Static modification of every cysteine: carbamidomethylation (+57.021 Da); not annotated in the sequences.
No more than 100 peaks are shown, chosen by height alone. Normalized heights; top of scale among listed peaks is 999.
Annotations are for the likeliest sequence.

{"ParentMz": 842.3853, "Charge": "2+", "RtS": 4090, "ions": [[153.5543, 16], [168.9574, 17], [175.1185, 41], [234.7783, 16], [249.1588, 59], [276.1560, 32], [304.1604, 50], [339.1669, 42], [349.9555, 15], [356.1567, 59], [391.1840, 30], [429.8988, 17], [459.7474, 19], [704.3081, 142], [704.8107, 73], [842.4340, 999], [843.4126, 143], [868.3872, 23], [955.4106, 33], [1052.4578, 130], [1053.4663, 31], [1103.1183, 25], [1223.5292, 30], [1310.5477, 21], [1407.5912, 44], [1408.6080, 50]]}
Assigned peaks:
704.3081 y(13)++
1052.4578 y(9)+
704.8107 y(13)++ 13C
249.1588 a(2)+
356.1567 int(PSGN)
304.1604 y(2)+
1407.5912 y(13)+
175.1185 y(1)+
955.4106 y(8)+
1053.4663 y(9)+ 13C
1223.5292 y(11)+
868.3872 y(7)+
1310.5477 y(12)+
Candidate: IYPSGNPSAYSQDER
Confidence: 99%
Other contenders: nothing close
Modifications: none
Elemental formula: C72H106N20O27
Theoretical neutral mass: 1682.7536 Da
Cleavages seen: 8 of 14
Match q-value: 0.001
Measured neutral mass: 1682.756 Da

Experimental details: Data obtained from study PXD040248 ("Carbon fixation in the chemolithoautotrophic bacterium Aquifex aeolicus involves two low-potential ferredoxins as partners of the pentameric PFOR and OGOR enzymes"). The sample was prepared from Aquifex aeolicus. Recorded for this sample: strain: VF5; material: cells; medium: SME mineral medium with thiosulfate under H2/CO2; time: late exponential phase; extract: total protein extract (5% SDS), S-Trap digestion. The digestion used trypsin. Spectra were acquired by HCD fragmentation; the instrument was Q Exactive.